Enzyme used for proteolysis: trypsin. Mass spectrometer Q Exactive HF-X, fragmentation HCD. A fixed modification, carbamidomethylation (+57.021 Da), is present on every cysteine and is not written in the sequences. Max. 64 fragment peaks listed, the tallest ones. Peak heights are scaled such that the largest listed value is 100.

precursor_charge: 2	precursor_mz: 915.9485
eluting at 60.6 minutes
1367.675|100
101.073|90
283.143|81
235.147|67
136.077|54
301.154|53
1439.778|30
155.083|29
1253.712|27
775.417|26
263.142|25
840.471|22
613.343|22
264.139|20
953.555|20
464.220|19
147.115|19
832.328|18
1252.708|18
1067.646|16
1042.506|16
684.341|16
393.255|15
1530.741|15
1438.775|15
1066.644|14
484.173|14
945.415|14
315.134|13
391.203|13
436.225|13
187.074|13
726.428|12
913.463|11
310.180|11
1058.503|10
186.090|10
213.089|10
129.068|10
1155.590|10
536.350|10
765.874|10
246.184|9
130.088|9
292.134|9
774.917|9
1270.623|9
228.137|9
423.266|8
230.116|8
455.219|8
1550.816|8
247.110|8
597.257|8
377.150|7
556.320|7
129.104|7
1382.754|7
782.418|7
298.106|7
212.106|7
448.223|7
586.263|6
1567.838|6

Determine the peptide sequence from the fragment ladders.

Precursor record: m/z 915.9485 | charge 2+ | neutral mass 1829.882 Da.

y ladder from the C-terminus, baseline water + proton = 19.018:
y1 147.115: +128.097 = K
y2 310.180: +163.065 = Y
y3 423.266: +113.086 = L/I
y4 536.350: +113.084 = L/I
y6 782.418: +246.068 = a gap, perhaps D + M
y7 913.463: +131.045 = M
y8 1042.506: +129.043 = E
y9 1155.590: +113.084 = L/I
y10 1270.623: +115.033 = D
y11 1367.675: +97.052 = P
y12 1530.741: +163.066 = Y
Last y ion to MH+: 300.15 = a gap (residues unknown)

b ladder (N-terminus first), start = proton (1.007):
b? 301.154: +300.147 = a gap (residues unknown)
b? 464.220: +163.066 = Y

These steps get as far as (300.147 Da)YPDLEM(246.068 Da)LLYK, leaving the gaps open. I and L are not distinguished.

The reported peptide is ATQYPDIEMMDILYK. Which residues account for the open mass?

- ATQ: calculated 300.143, observed 300.147
- MD: calculated 246.067, observed 246.068
Calculated mass 1829.858 Da; observed 1829.882 Da.

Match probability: 99%
Annotation:
| m/z | ion |
|---|---|
| 101.073 | Imm-Q |
| 129.104 | y1-H2O |
| 130.088 | y1-NH3 |
| 136.077 | Imm-Y |
| 147.115 | y1 |
| 155.083 | b2-H2O |
| 212.106 | int TQ-H2O |
| 213.089 | int PD |
| 230.116 | int TQ |
| 264.139 | int QY-CO |
| 283.143 | b3-H2O |
| 292.134 | int QY |
| 301.154 | b3 |
| 310.180 | y2 |
| 423.266 | y3 |
| 436.225 | a4 |
| 455.219 | int PDIE |
| 464.220 | b4 |
| 536.350 | y4 |
| 586.263 | int PDIEM |
| 684.341 | y11++ |
| 765.874 | y12++ |
| 782.418 | y6 |
| 913.463 | y7 |
| 1042.506 | y8 |
| 1155.590 | y9 |
| 1270.623 | y10 |
| 1367.675 | y11 |
| 1530.741 | y12 |
Probably co-isolated: YVQGEGELLNLGYFVK, charge 2, m/z 914.98; its peaks: y2 246.184, b2 263.142, b3 391.203, y3 393.255, b4 448.223, y4 556.320, y5 613.343, y6 726.428, y7 840.471, y8 953.555, y9 1066.644, y11 1252.708, y13 1438.775